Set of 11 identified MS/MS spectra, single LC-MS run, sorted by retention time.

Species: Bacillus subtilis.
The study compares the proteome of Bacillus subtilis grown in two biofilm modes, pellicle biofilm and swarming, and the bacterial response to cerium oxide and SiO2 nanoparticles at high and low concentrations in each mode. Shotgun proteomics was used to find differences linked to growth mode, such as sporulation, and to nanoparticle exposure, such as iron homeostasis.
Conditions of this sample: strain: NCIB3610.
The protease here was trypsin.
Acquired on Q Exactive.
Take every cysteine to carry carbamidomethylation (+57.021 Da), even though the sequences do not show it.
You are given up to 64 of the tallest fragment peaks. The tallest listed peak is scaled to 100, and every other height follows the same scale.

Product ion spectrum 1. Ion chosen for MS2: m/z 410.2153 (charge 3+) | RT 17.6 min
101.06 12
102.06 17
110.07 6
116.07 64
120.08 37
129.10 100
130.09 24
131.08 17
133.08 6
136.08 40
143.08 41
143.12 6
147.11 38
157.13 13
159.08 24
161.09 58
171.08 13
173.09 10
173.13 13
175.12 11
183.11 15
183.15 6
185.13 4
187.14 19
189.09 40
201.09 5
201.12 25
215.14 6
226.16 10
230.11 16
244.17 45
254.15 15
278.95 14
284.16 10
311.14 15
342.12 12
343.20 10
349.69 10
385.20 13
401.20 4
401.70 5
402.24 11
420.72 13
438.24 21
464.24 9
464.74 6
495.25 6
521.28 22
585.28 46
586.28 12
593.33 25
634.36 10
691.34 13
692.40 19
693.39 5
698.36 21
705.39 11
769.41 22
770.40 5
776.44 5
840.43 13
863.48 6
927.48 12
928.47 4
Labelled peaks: 110.07 (Imm-H) | 129.10 (y1-H2O+) | 130.09 (y1-NH3+) | 147.11 (y1+) | 161.09 (a2+) | 171.08 (b2-H2O+) | 189.09 (b2+) | 226.16 (y2-H2O+) | 230.11 (int. SAA) | 244.17 (y2+) | 284.16 (b3-H2O+) | 342.12 (int. M[+15.9949]GH) | 343.20 (int. LSAA) | 349.69 (y6++) | 385.20 (y7++) | 420.72 (y8++) | 438.24 (y4+) | 464.24 (y9++) | 521.28 (y5-CH4SO+) | 585.28 (y5+) | 698.36 (y6+) | 769.41 (y7+) | 840.43 (y8+) | 863.48 (y9-CH4SO+) | 927.48 (y9+)
Candidate: STLSAAIM[+15.9949]GHPK
Confidence in the match: near certain
Molecular formula: C52H89N15O17S
Mass error: -3.3 ppm
Order not shown by the fragments: S1-T2, G9-H10

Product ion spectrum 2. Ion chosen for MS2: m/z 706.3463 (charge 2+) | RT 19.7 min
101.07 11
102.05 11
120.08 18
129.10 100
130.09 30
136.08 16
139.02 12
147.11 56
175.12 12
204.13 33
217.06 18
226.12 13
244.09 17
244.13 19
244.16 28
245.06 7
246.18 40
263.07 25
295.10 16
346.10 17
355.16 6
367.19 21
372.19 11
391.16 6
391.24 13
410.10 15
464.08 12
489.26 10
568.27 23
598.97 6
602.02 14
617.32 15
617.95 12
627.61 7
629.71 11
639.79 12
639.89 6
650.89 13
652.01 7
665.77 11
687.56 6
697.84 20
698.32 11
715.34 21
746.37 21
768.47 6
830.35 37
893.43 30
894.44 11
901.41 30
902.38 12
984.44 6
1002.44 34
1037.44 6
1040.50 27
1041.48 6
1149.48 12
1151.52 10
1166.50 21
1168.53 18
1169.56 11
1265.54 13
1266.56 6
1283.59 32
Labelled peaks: 101.07 (Imm-Q) | 102.05 (Imm-E) | 120.08 (Imm-F) | 129.10 (y1-H2O+) | 130.09 (y1-NH3+) | 147.11 (y1+) | 226.12 (b2-H2O+) | 244.13 (b2+) | 246.18 (y2+) | 355.16 (b3-NH3+) | 372.19 (b3+) | 391.16 (int. DQF) | 489.26 (y4+) | 617.32 (y5+) | 697.84 (parent-NH3++) | 746.37 (y6+) | 893.43 (y7+) | 1040.50 (y8+) | 1149.48 (b9-NH3+) | 1151.52 (y9-NH3+) | 1166.50 (b9+) | 1266.56 (y10-NH3+) | 1283.59 (y10+)
Candidate: KDQFFEQNEVK
Confidence in the match: near certain
Molecular formula: C63H94N16O21
Mass error: +0.1 ppm
Order not shown by the fragments: N8-E9
Probably co-isolated: M[+15.9949]DM[+15.9949]TADFSNYGK/2 at m/z 706.28, with 204.13 (y2+) | 263.07 (b2+) | 367.19 (y3+) | 410.10 (b3+) | 568.27 (y5+) | 715.34 (y6+) | 901.41 (y8+) | 1002.44 (y9+)

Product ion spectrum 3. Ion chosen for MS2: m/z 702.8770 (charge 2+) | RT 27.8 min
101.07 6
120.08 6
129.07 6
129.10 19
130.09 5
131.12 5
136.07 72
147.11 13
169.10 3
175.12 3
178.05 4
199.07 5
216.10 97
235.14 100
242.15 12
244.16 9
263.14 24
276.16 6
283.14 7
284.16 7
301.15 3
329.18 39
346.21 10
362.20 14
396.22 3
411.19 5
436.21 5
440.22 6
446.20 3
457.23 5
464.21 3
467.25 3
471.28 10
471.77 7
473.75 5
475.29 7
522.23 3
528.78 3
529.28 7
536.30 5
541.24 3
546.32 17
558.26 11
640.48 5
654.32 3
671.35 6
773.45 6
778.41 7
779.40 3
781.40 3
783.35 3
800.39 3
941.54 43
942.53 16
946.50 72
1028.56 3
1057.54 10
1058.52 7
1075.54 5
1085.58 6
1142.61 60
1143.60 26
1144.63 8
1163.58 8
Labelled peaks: 129.10 (y1-H2O+) | 130.09 (y1-NH3+) | 136.07 (Imm-Y) | 147.11 (y1+) | 169.10 (int. PA) | 216.10 (int. GSA) | 235.14 (a2+) | 242.15 (int. AIG) | 263.14 (b2+) | 283.14 (int. PAN) | 301.15 (int. VGGS) | 329.18 (int. AIGS) | 362.20 (y4+) | 396.22 (int. PANI) | 436.21 (a5+) | 446.20 (b5-H2O+) | 464.21 (b5+) | 467.25 (int. PANIA) | 471.28 (y10++) | 475.29 (y5+) | 546.32 (y6+) | 773.45 (y8+) | 941.54 (y10+) | 1028.56 (y11+) | 1085.58 (y12+) | 1142.61 (y13+)
Candidate: YVGGSPANIAIGSAK
Confidence in the match: near certain
Molecular formula: C62H101N17O20
Mass error: -1.0 ppm
Order not shown by the fragments: Y1-V2, P6-A7, N8-I9, G12-A14

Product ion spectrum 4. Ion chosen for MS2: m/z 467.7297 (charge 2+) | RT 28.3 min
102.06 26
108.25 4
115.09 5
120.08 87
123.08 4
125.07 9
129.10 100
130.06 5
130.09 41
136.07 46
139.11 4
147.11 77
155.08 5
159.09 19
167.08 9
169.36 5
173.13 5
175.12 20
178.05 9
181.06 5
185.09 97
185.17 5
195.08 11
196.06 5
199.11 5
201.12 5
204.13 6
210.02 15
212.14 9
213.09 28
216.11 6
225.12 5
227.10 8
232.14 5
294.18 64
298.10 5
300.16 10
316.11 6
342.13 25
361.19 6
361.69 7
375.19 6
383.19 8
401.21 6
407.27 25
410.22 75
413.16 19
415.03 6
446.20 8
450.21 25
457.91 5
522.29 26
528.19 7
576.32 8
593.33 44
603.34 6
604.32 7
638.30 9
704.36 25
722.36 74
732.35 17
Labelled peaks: 102.06 (Imm-E) | 120.08 (Imm-F) | 129.10 (y1-H2O+) | 130.09 (y1-NH3+) | 147.11 (y1+) | 185.09 (a2+) | 195.08 (b2-H2O+) | 199.11 (int. PE-CO) | 213.09 (b2+) | 227.10 (int. PE) | 294.18 (y2+) | 298.10 (int. EAD-H2O) | 300.16 (int. ADI) | 316.11 (int. EAD) | 342.13 (b3+) | 361.69 (y6++) | 401.21 (y7-H2O++) | 407.27 (y3+) | 410.22 (y7++) | 413.16 (b4+) | 522.29 (y4+) | 528.19 (b5+) | 593.33 (y5+) | 704.36 (y6-H2O+) | 722.36 (y6+)
Candidate: DPEADIFK
Confidence in the match: near certain
Molecular formula: C42H63N9O15
Mass error: +0.5 ppm
Order not shown by the fragments: none

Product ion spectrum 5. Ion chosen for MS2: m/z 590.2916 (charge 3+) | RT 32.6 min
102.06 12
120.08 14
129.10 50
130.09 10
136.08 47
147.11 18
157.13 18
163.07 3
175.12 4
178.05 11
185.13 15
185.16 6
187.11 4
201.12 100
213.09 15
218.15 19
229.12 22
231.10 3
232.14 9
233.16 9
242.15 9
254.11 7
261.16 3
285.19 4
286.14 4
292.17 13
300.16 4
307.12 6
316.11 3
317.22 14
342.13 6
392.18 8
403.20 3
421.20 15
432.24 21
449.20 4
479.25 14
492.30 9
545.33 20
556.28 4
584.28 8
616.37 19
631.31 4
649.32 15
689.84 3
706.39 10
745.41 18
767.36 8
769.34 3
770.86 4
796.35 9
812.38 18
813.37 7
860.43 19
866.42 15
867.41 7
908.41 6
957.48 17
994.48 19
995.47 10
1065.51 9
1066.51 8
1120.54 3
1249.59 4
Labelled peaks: 102.06 (Imm-E) | 129.10 (y1-H2O+) | 130.09 (y1-NH3+) | 136.08 (Imm-Y) | 147.11 (y1+) | 157.13 (int. AI-CO) | 185.13 (int. AI) | 201.12 (a2+) | 213.09 (int. PD) | 218.15 (y2+) | 229.12 (b2+) | 286.14 (int. DVA) | 292.17 (int. YK) | 300.16 (int. AID) | 316.11 (int. DEA) | 317.22 (y3+) | 342.13 (int. PDE) | 392.18 (b3+) | 432.24 (y4+) | 479.25 (y9++) | 545.33 (y5+) | 616.37 (y6+) | 631.31 (b5-H2O+) | 649.32 (b5+) | 745.41 (y7+) | 767.36 (b13-H2O++) | 812.38 (b6+) | 860.43 (y8+) | 957.48 (y9+) | 1120.54 (y10+) | 1249.59 (y11+)
Candidate: DLYKEYPDEAIDVAK
Confidence in the match: near certain
Molecular formula: C80H121N17O28
Mass error: -2.1 ppm
Order not shown by the fragments: D1-L2

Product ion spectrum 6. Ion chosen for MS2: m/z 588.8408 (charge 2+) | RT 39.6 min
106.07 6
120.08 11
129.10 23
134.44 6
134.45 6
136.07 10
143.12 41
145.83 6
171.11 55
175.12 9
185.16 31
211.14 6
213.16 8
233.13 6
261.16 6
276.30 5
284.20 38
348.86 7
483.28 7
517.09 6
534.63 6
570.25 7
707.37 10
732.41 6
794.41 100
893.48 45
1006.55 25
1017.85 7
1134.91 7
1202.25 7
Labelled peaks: 120.08 (Imm-F) | 143.12 (a2+) | 171.11 (b2+) | 175.12 (y1+) | 185.16 (int. VL-CO) | 213.16 (int. VL) | 284.20 (b3+) | 794.41 (y7+) | 893.48 (y8+)
Candidate: AVLVSFQSGLR
Confidence in the match: very likely
Molecular formula: C53H89N15O15
Mass error: +0.7 ppm
Order not shown by the fragments: A1-V2, S5-L10

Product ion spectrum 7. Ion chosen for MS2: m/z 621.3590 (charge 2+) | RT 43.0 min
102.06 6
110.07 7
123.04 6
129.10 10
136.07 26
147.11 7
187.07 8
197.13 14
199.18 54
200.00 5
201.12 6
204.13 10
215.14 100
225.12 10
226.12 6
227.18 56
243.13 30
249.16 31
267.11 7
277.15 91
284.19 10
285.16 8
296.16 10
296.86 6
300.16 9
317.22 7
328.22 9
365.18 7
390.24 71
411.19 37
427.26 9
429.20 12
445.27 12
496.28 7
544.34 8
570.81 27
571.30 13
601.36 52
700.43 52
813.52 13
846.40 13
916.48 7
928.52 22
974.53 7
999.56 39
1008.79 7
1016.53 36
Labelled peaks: 102.06 (a1+) | 129.10 (y1-H2O+) | 147.11 (y1+) | 204.13 (y2+) | 215.14 (a2+) | 225.12 (b2-H2O+) | 243.13 (b2+) | 285.16 (int. GVQ) | 296.16 (b3-H2O+) | 300.16 (int. IAD) | 317.22 (y3+) | 411.19 (b4-H2O+) | 427.26 (y4-H2O+) | 429.20 (b4+) | 445.27 (y4+) | 544.34 (y5+) | 601.36 (y6+) | 700.43 (y7+) | 813.52 (y8+) | 928.52 (y9+) | 999.56 (y10+)
Candidate: EIADIVGVQLGK
Confidence in the match: near certain
Molecular formula: C55H96N14O18
Mass error: +0.6 ppm
Order not shown by the fragments: E1-I2

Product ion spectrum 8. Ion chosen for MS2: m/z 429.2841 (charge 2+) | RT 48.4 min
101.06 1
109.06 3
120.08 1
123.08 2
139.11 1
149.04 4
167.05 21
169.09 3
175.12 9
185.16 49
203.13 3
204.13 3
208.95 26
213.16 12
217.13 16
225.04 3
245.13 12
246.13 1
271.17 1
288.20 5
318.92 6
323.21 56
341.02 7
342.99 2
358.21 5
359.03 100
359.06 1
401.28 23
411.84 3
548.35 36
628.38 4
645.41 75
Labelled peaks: 120.08 (Imm-F) | 175.12 (y1+) | 185.16 (a2+) | 213.16 (b2+) | 217.13 (int. PF-CO) | 245.13 (int. PF) | 271.17 (y2-NH3+) | 288.20 (y2+) | 323.21 (y5++) | 358.21 (int. LPF) | 401.28 (y3+) | 548.35 (y4+) | 628.38 (y5-NH3+) | 645.41 (y5+)
Candidate: VLPFIIR
Confidence in the match: very likely
Other possibilities: VLPFLIR - long shot
Mass alone cannot separate the I and L versions.
Molecular formula: C43H72N10O8
Mass error: +0.2 ppm
Order not shown by the fragments: V1-L2

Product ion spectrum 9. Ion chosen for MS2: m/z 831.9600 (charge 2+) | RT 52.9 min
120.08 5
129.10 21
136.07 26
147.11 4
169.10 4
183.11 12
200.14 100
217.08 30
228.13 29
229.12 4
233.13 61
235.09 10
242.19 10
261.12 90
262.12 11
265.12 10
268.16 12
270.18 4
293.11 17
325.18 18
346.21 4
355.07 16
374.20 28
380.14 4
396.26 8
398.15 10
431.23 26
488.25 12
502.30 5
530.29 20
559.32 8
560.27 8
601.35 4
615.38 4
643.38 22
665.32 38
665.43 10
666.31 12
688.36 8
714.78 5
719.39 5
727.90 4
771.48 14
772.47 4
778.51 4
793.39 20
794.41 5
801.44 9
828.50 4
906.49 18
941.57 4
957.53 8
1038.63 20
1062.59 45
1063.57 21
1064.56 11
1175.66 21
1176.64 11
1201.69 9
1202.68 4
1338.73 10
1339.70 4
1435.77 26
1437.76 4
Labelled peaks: 136.07 (Imm-Y) | 200.14 (a2+) | 217.08 (y2-H2O+) | 228.13 (b2+) | 235.09 (y2+) | 268.16 (int. PAV) | 270.18 (int. IGV) | 325.18 (b3+) | 380.14 (y3-H2O+) | 396.26 (int. KPAV) | 398.15 (y3+) | 431.23 (int. PYIG) | 488.25 (b4+) | 530.29 (int. PYIGV) | 560.27 (int. PAVYE) | 601.35 (b5+) | 643.38 (int. PYIGVL) | 665.32 (y6+) | 906.49 (y8+) | 1062.59 (y10+) | 1175.66 (y11+) | 1338.73 (y12+) | 1435.77 (y13+)
Candidate: NLPYIGVLKPAVYES
Confidence in the match: near certain
Molecular formula: C79H123N17O22
Mass error: +1.6 ppm
Order not shown by the fragments: N1-L2, G6-V7, L8-K9, P10-V12, E14-S15

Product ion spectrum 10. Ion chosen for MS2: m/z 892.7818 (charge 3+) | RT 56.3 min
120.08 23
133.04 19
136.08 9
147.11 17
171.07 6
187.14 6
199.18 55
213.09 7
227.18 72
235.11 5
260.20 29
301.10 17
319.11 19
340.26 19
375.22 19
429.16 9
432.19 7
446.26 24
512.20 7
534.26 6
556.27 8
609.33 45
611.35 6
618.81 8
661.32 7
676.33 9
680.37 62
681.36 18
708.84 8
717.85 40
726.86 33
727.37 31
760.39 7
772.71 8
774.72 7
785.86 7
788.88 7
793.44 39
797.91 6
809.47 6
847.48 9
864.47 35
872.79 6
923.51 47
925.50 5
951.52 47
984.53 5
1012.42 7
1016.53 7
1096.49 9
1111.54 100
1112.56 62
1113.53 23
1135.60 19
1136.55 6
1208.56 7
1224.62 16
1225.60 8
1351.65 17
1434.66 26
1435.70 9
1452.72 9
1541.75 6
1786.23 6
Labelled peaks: 120.08 (Imm-F) | 133.04 (Imm-C(cam)) | 136.08 (Imm-Y) | 147.11 (y1+) | 199.18 (a2+) | 213.09 (int. PD) | 227.18 (b2+) | 235.11 (int. AY) | 260.20 (y2+) | 301.10 (int. CSA-H2O) | 319.11 (int. CSA) | 340.26 (b3+) | 375.22 (y3+) | 429.16 (int. PDTD) | 432.19 (int. ICSA) | 446.26 (y4+) | 556.27 (y10++) | 609.33 (y5+) | 618.81 (b11++) | 676.33 (b12++) | 680.37 (y6+) | 717.85 (b13-H2O++) | 726.86 (b13++) | 793.44 (y7+) | 809.47 (b7+) | 864.47 (y8+) | 923.51 (b8+) | 951.52 (y9+) | 1111.54 (y10+) | 1135.60 (b10+) | 1224.62 (y11+) | 1225.60 (y22++) | 1351.65 (b12+) | 1435.70 (b13-NH3+) | 1452.72 (b13+) | 1541.75 (y14+)
Candidate: ILIFGHQNPDTDTICSAIAYADLK
Confidence in the match: near certain
Molecular formula: C119H186N30O38S
Mass error: -1.1 ppm
Order not shown by the fragments: F4-Q7, P9-D10

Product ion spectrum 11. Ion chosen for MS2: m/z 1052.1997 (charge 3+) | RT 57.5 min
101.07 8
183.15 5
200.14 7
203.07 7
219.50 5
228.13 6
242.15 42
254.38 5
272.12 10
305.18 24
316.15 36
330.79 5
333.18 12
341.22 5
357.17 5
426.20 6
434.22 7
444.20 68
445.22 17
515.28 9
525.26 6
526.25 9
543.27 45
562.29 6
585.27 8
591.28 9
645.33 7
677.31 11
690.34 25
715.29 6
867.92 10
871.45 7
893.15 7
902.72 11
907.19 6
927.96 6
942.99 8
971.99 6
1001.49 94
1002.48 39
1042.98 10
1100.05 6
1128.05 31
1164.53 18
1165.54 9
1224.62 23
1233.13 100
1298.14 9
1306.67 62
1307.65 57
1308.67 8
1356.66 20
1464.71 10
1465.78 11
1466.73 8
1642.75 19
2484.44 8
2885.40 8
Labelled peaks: 101.07 (Imm-Q) | 200.14 (int. QV-CO) | 203.07 (b2+) | 228.13 (int. QV) | 242.15 (int. LQ) | 305.18 (y3+) | 316.15 (b3+) | 341.22 (int. LQV) | 357.17 (int. DLQ) | 426.20 (b4-H2O+) | 434.22 (y4+) | 444.20 (b4+) | 525.26 (b5-H2O+) | 526.25 (b5-NH3+) | 543.27 (b5+) | 677.31 (y6+) | 690.34 (b6+) | 1001.49 (y9+) | 1042.98 (y20++) | 1128.05 (y22++) | 1164.53 (y10+) | 1224.62 (y24-NH3++) | 1233.13 (y24++) | 1298.14 (y25-NH3++) | 1306.67 (y25++) | 1642.75 (y15+)
Candidate: SDLQVFPIGLGTNAVGGHNLYPNLNEETGK
Confidence in the match: very likely
Molecular formula: C139H216N38O46
Mass error: +1.3 ppm
Order not shown by the fragments: S1-D2, P7-I8, G9-L10, G11-V15, G16-L20, P22-L24, N25-E26, T28-K30